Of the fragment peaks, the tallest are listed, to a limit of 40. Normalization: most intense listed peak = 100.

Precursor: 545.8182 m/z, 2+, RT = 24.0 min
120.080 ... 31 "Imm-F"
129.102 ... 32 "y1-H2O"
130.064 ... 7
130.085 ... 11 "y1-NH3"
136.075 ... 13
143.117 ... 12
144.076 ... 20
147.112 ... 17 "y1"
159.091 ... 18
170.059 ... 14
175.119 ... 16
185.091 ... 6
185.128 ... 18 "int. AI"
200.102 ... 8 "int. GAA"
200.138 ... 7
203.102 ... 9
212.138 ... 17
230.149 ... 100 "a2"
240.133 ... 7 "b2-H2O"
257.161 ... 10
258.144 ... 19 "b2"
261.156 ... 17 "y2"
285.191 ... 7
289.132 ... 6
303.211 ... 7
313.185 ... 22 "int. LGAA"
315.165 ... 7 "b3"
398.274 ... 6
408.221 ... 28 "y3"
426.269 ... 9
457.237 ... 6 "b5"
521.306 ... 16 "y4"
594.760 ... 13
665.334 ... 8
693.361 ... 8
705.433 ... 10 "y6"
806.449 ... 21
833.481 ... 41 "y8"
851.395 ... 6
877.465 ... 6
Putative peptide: [Carbamidomethyl]-SLGAAIIFNK
Certainty: medium, 65%
Precursor neutral mass: 1089.622 Da

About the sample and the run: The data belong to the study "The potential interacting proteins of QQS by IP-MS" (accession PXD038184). The sample material stems from Arabidopsis thaliana. Recorded for this sample: material: anthers; time: flower stage 12-15; extract: immunoprecipitate. Protease: trypsin. Fragmentation: HCD; instrument: LTQ.